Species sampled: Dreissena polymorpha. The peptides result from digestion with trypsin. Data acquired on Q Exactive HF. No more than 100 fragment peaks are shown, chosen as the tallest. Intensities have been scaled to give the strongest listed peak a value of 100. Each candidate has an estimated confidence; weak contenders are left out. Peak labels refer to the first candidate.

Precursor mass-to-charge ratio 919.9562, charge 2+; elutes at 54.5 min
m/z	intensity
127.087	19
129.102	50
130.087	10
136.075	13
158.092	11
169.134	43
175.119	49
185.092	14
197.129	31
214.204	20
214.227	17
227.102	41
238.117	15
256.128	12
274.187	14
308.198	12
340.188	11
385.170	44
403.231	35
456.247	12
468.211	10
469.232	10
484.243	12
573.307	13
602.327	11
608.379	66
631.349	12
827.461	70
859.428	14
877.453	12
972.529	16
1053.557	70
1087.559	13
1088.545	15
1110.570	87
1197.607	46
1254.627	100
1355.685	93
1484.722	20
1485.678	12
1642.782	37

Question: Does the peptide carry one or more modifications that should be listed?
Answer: None.

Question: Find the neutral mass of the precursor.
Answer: 1837.898 Da [(m/z − 1.00728) × 2].

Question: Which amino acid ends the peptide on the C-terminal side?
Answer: The residue is arginine (R).

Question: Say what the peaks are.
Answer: [(175.119, "y1"), (274.187, "y2"), (403.231, "y3"), (631.349, "y5"), (827.461, "y7"), (1053.557, "y9"), (1110.570, "y10"), (1197.607, "y11"), (1254.627, "y12"), (1355.685, "y13"), (1484.722, "y14"), (1642.782, "y16"), (197.129, "b2"), (484.243, "b5"), (158.092, "y1-17"), (169.134, "a2"), (456.247, "a5"), (185.092, "internal PS"), (227.102, "internal PE"), (238.117, "internal PSA-18"), (256.128, "internal PSA"), (385.170, "internal PSAE")]

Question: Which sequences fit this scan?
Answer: VPSAETGSGPEPVLDEVR
Confidence: 99%
Lower-ranked matches: none found